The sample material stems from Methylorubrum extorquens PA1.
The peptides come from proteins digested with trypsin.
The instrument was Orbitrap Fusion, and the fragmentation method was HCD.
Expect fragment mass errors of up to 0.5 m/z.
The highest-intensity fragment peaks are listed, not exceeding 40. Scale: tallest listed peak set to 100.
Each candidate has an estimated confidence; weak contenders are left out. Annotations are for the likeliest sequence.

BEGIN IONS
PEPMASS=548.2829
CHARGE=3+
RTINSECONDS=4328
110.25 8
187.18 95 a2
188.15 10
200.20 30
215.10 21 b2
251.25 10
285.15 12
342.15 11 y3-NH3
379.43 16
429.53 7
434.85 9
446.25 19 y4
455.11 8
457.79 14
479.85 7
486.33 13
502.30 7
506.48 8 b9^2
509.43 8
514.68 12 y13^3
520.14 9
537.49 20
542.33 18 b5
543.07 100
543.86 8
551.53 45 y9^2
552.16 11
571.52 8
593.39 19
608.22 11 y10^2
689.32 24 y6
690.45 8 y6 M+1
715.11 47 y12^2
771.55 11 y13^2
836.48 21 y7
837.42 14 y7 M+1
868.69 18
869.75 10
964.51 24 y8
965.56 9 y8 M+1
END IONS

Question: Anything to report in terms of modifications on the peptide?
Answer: No.

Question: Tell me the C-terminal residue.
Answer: Arginine [R].

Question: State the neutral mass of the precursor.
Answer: The neutral mass is 1641.827 Da, from (m/z − 1.00728) × 3.

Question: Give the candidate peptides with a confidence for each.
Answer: TLDVLHQFGWSPSR, confident

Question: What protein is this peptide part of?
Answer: Mandelate racemase/muconate lactonizing enzyme family protein (KEC54_02230, A0AAX3WGL4), residues 303 to 316.

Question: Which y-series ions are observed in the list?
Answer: y4, y6, y7, y8, y9, y10, y12 and y13.